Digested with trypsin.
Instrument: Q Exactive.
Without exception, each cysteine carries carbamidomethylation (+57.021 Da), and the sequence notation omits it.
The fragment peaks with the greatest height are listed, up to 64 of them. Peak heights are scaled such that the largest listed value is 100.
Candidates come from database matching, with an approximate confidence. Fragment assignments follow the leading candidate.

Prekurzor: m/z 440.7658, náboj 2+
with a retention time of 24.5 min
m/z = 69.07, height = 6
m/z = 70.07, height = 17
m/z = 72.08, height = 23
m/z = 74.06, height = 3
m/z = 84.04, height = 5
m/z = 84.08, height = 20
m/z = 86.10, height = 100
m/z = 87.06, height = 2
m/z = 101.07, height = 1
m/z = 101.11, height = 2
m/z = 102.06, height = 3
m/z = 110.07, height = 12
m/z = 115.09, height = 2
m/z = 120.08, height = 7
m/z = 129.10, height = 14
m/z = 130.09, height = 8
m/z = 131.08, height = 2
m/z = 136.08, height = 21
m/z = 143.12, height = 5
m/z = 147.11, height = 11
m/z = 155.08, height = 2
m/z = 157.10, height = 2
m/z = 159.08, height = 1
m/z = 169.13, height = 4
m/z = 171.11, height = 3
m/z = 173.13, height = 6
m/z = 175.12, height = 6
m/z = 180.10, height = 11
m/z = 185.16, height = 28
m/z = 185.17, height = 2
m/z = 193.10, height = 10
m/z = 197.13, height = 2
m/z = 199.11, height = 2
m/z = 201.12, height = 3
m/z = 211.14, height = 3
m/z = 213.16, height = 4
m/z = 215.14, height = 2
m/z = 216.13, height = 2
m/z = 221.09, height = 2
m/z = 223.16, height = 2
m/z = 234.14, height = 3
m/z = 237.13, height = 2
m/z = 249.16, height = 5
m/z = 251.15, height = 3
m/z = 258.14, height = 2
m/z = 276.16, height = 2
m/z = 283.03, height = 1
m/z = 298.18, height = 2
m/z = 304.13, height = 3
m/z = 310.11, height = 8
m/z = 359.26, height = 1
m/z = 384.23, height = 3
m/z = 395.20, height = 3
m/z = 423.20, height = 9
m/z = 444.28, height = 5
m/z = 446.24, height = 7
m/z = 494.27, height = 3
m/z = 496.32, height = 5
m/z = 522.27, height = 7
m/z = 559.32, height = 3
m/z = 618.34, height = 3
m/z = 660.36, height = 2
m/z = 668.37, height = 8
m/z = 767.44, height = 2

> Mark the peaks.
y_1	147.11
y_3	359.26
y_4	496.32
y_6	668.37
y_7	767.44
y_7^2	384.23
b_2	213.16
b_5	522.27
y_1-H2O	129.10
y_1-NH3	130.09
a_2	185.16
a_5	494.27
internal VG	157.10
internal HL-CO	223.16
internal HL	251.15
internal GDH	310.11
internal GDHL	423.20
imm V	72.08
imm K-NH3	84.08
imm L/I	86.10
imm K	101.11
imm H	110.07

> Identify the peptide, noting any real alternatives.
IVGDHLVK
Est. probability: 0.98

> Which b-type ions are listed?
b2 and b5.

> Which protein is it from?
Glycerate kinase (GLYCTK, A0A671W8V3), residues 95 to 102.